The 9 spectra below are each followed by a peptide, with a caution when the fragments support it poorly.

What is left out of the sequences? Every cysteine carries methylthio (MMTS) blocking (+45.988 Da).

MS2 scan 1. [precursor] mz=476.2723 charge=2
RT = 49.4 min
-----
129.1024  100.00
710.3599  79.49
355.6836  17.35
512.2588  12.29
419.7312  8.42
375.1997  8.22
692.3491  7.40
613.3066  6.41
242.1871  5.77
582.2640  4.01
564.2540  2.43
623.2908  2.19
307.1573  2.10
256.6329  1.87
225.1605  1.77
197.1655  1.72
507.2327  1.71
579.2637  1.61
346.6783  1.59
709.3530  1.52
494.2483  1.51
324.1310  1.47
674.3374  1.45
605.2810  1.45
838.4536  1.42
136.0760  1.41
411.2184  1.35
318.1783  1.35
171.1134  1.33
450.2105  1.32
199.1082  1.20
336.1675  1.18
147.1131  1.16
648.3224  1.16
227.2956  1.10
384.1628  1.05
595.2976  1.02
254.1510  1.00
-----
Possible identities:
1. IKPTHGGGGK | 0.99
Measured neutral mass: 950.530 Da
Specificity: one end was not made by the enzyme
Peak annotations:
m/z 147.11: y1
m/z 318.18: y4
m/z 375.20: y5
m/z 512.26: y6
m/z 256.63: y6²⁺
m/z 613.31: y7
m/z 307.16: y7²⁺
m/z 710.36: y8
m/z 355.68: y8²⁺
m/z 838.45: y9
m/z 419.73: y9²⁺
m/z 242.19: b2
m/z 129.10: y1-H2O
m/z 595.30: y7-H2O
m/z 692.35: y8-H2O
m/z 346.68: y8-H2O²⁺
m/z 411.22: y9-NH3²⁺
m/z 225.16: b2-NH3
m/z 171.11: int(PT-CO)
m/z 199.11: int(PT)
m/z 336.17: int(PTH)
m/z 450.21: int(PTHGG)
m/z 507.23: int(PTHGGG)

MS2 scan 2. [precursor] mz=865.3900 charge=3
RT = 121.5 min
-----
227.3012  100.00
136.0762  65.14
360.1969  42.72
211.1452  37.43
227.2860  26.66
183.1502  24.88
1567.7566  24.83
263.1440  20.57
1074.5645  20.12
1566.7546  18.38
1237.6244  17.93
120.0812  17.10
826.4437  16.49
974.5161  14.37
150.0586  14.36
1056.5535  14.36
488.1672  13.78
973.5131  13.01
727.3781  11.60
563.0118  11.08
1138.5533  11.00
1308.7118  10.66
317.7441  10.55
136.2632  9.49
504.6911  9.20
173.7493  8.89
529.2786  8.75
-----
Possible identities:
1. VVDREQVFTYVDDPCSATYPLM | 0.90
Measured neutral mass: 2593.148 Da
Specificity: one end was not made by the enzyme
Peak annotations:
m/z 150.06: y1
m/z 263.14: y2
m/z 360.20: y3
m/z 727.38: b6
m/z 826.44: b7
m/z 973.51: b8
m/z 1074.56: b9
m/z 1237.62: b10
m/z 1566.75: b13
m/z 1056.55: b9-H2O
m/z 529.28: b9-NH3²⁺
m/z 183.15: int(PL-CO)
m/z 211.15: int(PL)
m/z 120.08: Imm-F
m/z 136.08: Imm-Y
m/z 974.52: b8 isotope
m/z 1567.76: b13 isotope

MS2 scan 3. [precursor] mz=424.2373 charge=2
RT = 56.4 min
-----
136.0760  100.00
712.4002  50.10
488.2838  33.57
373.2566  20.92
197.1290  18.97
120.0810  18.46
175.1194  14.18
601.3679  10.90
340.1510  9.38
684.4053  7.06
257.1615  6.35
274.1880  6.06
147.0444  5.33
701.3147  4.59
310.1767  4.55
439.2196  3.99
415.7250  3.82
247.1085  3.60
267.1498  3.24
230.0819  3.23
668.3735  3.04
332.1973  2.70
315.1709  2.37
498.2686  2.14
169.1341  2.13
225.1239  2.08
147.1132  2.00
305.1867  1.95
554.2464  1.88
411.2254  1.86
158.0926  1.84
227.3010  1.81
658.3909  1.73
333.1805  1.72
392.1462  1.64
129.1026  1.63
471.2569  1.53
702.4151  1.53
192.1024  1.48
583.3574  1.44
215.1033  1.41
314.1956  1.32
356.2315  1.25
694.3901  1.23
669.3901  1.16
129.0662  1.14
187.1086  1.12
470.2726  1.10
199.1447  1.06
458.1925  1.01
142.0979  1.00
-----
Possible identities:
1. YT(-18.01)IDVVR | 0.85
Measured neutral mass: 846.460 Da
Peak annotations:
m/z 175.12: y1
m/z 274.19: y2
m/z 373.26: y3
m/z 488.28: y4
m/z 601.37: y5
m/z 684.41: y6
m/z 247.11: b2
m/z 158.09: y1-NH3
m/z 257.16: y2-NH3
m/z 356.23: y3-NH3
m/z 470.27: y4-H2O
m/z 471.26: y4-NH3
m/z 583.36: y5-H2O
m/z 332.20: a3
m/z 415.73: precursor-NH3²⁺
m/z 169.13: int(T(-18.01)I-CO)
m/z 187.11: int(DV-CO)
m/z 197.13: int(T(-18.01)I)
m/z 199.14: int(VV)
m/z 215.10: int(DV)
m/z 411.23: int(T(-18.01)IDV)
m/z 136.08: Imm-Y

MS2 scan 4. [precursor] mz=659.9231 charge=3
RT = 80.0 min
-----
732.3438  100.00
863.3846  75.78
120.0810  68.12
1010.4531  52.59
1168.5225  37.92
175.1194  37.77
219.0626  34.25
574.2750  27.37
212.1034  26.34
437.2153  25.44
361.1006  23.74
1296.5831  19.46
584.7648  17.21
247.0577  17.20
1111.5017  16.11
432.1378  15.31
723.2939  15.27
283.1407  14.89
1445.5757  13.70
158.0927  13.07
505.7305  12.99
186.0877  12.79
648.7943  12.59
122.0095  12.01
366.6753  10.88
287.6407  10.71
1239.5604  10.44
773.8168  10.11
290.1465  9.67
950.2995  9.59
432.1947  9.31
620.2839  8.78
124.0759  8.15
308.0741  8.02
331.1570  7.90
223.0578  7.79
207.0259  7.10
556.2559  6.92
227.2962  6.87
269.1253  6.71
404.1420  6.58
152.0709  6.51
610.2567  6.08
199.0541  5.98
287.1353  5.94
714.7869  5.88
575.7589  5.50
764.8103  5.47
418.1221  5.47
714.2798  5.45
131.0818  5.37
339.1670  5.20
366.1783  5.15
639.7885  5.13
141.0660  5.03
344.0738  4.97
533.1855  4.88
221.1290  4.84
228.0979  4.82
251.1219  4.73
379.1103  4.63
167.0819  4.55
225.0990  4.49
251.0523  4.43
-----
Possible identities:
1. CPNATCGAGTFMASHFDR | 0.99
Measured neutral mass: 1976.747 Da
Specificity: one end was not made by the enzyme
Peak annotations:
m/z 175.12: y1
m/z 290.15: y2
m/z 437.22: y3
m/z 574.28: y4
m/z 287.64: y4²⁺
m/z 331.16: y5²⁺
m/z 732.34: y6
m/z 366.68: y6²⁺
m/z 863.38: y7
m/z 432.19: y7²⁺
m/z 1010.45: y8
m/z 505.73: y8²⁺
m/z 1111.50: y9
m/z 556.26: y9²⁺
m/z 1168.52: y10
m/z 584.76: y10²⁺
m/z 1239.56: y11
m/z 620.28: y11²⁺
m/z 1296.58: y12
m/z 648.79: y12²⁺
m/z 1445.58: y13
m/z 723.29: y13²⁺
m/z 773.82: y14²⁺
m/z 610.26: y17³⁺
m/z 247.06: b2
m/z 361.10: b3
m/z 432.14: b4
m/z 533.19: b5
m/z 158.09: y1-NH3
m/z 575.76: y10-H2O²⁺
m/z 639.79: y12-H2O²⁺
m/z 714.79: y13-NH3²⁺
m/z 764.81: y14-H2O²⁺
m/z 344.07: b3-NH3
m/z 950.30: b10-H2O
m/z 122.01: a1
m/z 219.06: a2
m/z 404.14: a4
m/z 186.09: int(NA)
m/z 207.03: int(CG)
m/z 212.10: int(PN)
m/z 223.06: int(TC-CO)
m/z 225.10: int(SH)
m/z 251.05: int(TC)
m/z 269.13: int(NAT-H2O)
m/z 283.14: int(PNA)
m/z 287.14: int(NAT)
m/z 308.07: int(TCG)
m/z 379.11: int(ATCG)
m/z 120.08: Imm-F

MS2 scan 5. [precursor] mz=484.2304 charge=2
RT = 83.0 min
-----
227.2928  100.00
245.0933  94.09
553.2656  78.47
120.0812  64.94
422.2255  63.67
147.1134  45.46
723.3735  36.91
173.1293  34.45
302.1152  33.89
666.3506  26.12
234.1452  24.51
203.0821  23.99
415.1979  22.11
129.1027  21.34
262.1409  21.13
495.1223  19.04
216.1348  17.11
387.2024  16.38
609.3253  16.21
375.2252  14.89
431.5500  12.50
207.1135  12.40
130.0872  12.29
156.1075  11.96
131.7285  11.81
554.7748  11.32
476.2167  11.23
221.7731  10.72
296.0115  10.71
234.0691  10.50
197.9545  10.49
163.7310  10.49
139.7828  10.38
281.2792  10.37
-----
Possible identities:
1. FN(-17.03)GLMSTSK | 0.75
Measured neutral mass: 966.446 Da
Peak annotations:
m/z 147.11: y1
m/z 234.15: y2
m/z 422.23: y4
m/z 553.27: y5
m/z 666.35: y6
m/z 723.37: y7
m/z 245.09: b2
m/z 302.12: b3
m/z 415.20: b4
m/z 129.10: y1-H2O
m/z 130.09: y1-NH3
m/z 216.13: y2-H2O
m/z 387.20: a4
m/z 120.08: Imm-F

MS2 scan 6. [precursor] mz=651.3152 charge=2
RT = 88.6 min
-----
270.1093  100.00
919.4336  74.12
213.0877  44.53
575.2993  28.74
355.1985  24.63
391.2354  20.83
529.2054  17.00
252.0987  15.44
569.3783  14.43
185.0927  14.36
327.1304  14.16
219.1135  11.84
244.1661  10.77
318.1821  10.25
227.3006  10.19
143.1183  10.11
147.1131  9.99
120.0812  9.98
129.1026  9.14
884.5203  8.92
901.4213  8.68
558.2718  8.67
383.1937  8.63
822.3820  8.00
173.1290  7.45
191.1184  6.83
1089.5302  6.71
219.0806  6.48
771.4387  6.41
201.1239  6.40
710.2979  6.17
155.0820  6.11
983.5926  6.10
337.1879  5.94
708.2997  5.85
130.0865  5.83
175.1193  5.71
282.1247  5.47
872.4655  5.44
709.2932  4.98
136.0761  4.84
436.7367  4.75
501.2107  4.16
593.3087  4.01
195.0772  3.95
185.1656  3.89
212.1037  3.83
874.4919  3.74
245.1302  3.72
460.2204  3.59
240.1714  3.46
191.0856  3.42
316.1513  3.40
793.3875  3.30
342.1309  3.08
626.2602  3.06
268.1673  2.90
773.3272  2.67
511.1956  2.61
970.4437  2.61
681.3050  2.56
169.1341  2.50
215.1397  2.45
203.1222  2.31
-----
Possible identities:
1. DPGIPNDW(+15.99)PFK | 0.40
Measured neutral mass: 1300.616 Da
Peak annotations:
m/z 147.11: y1
m/z 391.24: y3
m/z 593.31: y4
m/z 822.38: y6
m/z 919.43: y7
m/z 460.22: y7²⁺
m/z 1089.53: y9
m/z 213.09: b2
m/z 270.11: b3
m/z 383.19: b4
m/z 129.10: y1-H2O
m/z 130.09: y1-NH3
m/z 575.30: y4-H2O
m/z 901.42: y7-H2O
m/z 195.08: b2-H2O
m/z 252.10: b3-H2O
m/z 185.09: a2
m/z 355.20: a4
m/z 155.08: int(PG)
m/z 212.10: int(PN)
m/z 245.13: int(PF)
m/z 268.17: int(PGI)
m/z 327.13: int(PND)
m/z 529.21: int(PNDW(+15.99))
m/z 626.26: int(PNDW(+15.99)P)
m/z 773.33: int(PNDW(+15.99)PF)
m/z 120.08: Imm-F

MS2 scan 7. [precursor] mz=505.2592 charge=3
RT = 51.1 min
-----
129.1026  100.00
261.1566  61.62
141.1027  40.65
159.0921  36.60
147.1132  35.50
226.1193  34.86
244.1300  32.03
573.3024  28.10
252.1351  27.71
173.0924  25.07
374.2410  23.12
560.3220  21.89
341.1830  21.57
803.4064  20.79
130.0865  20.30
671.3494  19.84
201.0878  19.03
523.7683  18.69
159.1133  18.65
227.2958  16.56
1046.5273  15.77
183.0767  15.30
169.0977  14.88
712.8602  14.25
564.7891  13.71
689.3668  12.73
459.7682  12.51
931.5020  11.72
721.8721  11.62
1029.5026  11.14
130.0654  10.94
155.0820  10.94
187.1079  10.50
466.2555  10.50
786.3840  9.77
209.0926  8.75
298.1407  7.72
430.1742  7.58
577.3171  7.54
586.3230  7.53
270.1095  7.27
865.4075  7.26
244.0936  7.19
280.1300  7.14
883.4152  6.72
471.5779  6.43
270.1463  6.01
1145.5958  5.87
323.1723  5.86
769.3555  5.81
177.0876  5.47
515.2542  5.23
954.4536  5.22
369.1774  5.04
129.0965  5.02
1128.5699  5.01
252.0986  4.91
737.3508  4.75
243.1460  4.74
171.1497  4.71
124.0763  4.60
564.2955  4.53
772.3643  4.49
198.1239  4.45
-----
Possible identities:
1. AES(-18.01)VVDKNEWINK | 0.55
2. AE(-18.01)SVVDKNEWINK | 0.35
Measured neutral mass: 1512.756 Da
Peak annotations, taking the likeliest candidate:
m/z 147.11: y1
m/z 261.16: y2
m/z 374.24: y3
m/z 560.32: y4
m/z 689.37: y5
m/z 803.41: y6
m/z 931.50: y7
m/z 466.26: y7²⁺
m/z 1046.53: y8
m/z 523.77: y8²⁺
m/z 1145.60: y9
m/z 573.30: y9²⁺
m/z 721.87: y12²⁺
m/z 201.09: b2
m/z 270.11: b3
m/z 369.18: b4
m/z 954.45: b9
m/z 129.10: y1-H2O
m/z 130.09: y1-NH3
m/z 243.15: y2-H2O
m/z 244.13: y2-NH3
m/z 671.35: y5-H2O
m/z 786.38: y6-NH3
m/z 1029.50: y8-NH3
m/z 515.25: y8-NH3²⁺
m/z 1128.57: y9-NH3
m/z 564.30: y9-H2O²⁺
m/z 564.79: y9-NH3²⁺
m/z 712.86: y12-H2O²⁺
m/z 183.08: b2-H2O
m/z 252.10: b3-H2O
m/z 173.09: a2
m/z 341.18: a4
m/z 141.10: int(S(-18.01)V-CO)
m/z 169.10: int(S(-18.01)V)
m/z 244.09: int(NE)
m/z 280.13: int(ES(-18.01)V-H2O)
m/z 298.14: int(ES(-18.01)V)
m/z 430.17: int(NEW)
m/z 159.09: Imm-W

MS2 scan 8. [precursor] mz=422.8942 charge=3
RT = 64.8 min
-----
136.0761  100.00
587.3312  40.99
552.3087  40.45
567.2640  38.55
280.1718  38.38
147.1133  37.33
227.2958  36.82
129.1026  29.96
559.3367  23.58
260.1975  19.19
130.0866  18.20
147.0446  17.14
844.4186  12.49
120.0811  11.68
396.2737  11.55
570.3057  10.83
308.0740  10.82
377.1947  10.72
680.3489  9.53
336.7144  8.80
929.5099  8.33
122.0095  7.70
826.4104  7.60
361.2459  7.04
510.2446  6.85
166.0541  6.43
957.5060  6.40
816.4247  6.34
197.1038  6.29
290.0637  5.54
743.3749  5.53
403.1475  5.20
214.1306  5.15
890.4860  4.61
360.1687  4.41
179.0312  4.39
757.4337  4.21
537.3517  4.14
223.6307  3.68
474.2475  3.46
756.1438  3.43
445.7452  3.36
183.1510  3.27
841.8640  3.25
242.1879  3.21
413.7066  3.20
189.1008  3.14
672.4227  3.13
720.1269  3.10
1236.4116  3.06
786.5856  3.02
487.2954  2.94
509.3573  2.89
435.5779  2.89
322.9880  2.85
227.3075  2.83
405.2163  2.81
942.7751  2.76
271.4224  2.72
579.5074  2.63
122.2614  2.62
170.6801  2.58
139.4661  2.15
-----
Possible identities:
1. YGRPLLGCTIK | 0.99
Measured neutral mass: 1265.661 Da
Peak annotations:
m/z 147.11: y1
m/z 260.20: y2
m/z 361.25: y3
m/z 510.24: y4
m/z 567.26: y5
m/z 680.35: y6
m/z 890.49: y8
m/z 445.75: y8²⁺
m/z 552.31: y10²⁺
m/z 377.19: b3
m/z 189.10: b3²⁺
m/z 474.25: b4
m/z 587.33: b5
m/z 757.43: b7
m/z 129.10: y1-H2O
m/z 130.09: y1-NH3
m/z 242.19: y2-H2O
m/z 360.17: b3-NH3
m/z 570.31: b5-NH3
m/z 559.34: a5
m/z 214.13: int(GR)
m/z 290.06: int(GCT-H2O)
m/z 308.07: int(GCT)
m/z 136.08: Imm-Y

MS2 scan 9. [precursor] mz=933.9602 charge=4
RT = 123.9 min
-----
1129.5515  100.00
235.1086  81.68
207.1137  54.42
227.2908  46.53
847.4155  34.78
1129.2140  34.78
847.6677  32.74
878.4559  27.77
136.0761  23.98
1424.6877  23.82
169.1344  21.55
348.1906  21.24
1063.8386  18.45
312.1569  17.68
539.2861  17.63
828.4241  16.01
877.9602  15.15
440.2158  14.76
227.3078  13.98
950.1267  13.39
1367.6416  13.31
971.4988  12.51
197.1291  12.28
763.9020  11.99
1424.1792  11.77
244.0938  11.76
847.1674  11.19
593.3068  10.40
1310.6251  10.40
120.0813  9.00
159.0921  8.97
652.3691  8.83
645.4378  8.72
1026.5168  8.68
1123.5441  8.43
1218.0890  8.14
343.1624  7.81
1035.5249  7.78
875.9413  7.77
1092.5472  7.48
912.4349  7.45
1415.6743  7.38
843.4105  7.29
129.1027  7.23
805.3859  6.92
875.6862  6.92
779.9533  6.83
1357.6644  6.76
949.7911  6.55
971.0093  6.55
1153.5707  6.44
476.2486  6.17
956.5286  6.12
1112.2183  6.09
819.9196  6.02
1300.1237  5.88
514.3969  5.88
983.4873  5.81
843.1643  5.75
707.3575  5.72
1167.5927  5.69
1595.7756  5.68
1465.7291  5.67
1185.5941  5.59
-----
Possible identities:
1. AYIPVDQVINGEEVDQWVEILDNDRNPIQGGSK and a sodium ion in place of a proton (+21.982 Da), position not fixed by the fragments | 0.40
Measured neutral mass: 3731.812 Da
Peak annotations:
m/z 476.25: y5
m/z 956.53: y9
m/z 1185.59: y11
m/z 593.31: y11²⁺
m/z 707.36: y13²⁺
m/z 763.90: y14²⁺
m/z 828.42: y15²⁺
m/z 877.96: y16²⁺
m/z 971.01: y17²⁺
m/z 1092.55: y19²⁺
m/z 1310.63: y23²⁺
m/z 1367.64: y24²⁺
m/z 1424.18: y25²⁺
m/z 949.79: y25³⁺
m/z 1063.84: y28³⁺
m/z 1129.21: y30³⁺
m/z 847.17: y30⁴⁺
m/z 235.11: b2
m/z 348.19: b3
m/z 129.10: y1-H2O
m/z 1167.59: y11-H2O
m/z 819.92: y15-NH3²⁺
m/z 1026.52: y18-NH3²⁺
m/z 1415.67: y25-NH3²⁺
m/z 1153.57: b11-NH3
m/z 207.11: a2
m/z 169.13: int(PV-CO)
m/z 197.13: int(PV)
m/z 244.09: int(DQ)
m/z 312.16: int(PVD)
m/z 343.16: int(VDQ)
m/z 440.22: int(PVDQ)
m/z 539.29: int(PVDQV)
m/z 652.37: int(PVDQVI)
m/z 136.08: Imm-Y
m/z 159.09: Imm-W
m/z 847.42: y30⁴⁺ isotope
m/z 847.67: y30⁴⁺ 2nd isotope
m/z 878.46: y16²⁺ isotope
m/z 950.13: y25³⁺ isotope
m/z 1129.55: y30³⁺ isotope
m/z 1424.69: y25²⁺ isotope

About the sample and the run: Sampled organism(s): Arabidopsis thaliana. Sample conditions: strain: Col-0; material: seedlings, 7-day-old; extract: streptavidin pull-down of biotinylated proteins, on-bead trypsin digest. The digest was prepared with trypsin. For these measurements the instrument was Orbitrap Exploris 480 and fragmentation was done by HCD.